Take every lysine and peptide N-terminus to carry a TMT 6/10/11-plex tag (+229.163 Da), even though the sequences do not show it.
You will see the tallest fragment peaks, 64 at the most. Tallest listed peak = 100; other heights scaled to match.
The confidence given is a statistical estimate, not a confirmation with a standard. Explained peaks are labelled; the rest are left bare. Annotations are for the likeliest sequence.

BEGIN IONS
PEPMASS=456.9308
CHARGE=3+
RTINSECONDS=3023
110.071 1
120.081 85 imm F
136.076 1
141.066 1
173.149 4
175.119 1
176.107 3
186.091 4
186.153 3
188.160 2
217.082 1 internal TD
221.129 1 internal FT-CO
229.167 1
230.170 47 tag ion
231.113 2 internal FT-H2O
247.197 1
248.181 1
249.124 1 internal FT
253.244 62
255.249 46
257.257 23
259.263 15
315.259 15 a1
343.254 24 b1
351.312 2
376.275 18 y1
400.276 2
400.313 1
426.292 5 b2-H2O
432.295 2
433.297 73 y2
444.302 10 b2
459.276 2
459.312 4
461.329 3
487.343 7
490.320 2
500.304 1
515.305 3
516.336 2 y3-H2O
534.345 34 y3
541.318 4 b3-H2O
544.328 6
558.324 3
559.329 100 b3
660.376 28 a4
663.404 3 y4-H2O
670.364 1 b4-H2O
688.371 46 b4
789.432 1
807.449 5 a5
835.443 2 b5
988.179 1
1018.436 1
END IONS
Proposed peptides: {"ITDEFTGK": "99%"}
Chemical formula: C56[13C]8H103N11[15N]2O19 | Mass error: +0.3 ppm | Cleavages seen: 7 of 7 | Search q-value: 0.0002 | Neutral mass: 1367.771 Da | Order taken from the database: none

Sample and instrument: Source organism: Lathyrus oleraceus subsp. oleraceus. Sample details: material: seed protein isolate. Digestion of the proteins employed trypsin. Analysis was carried out on Q Exactive.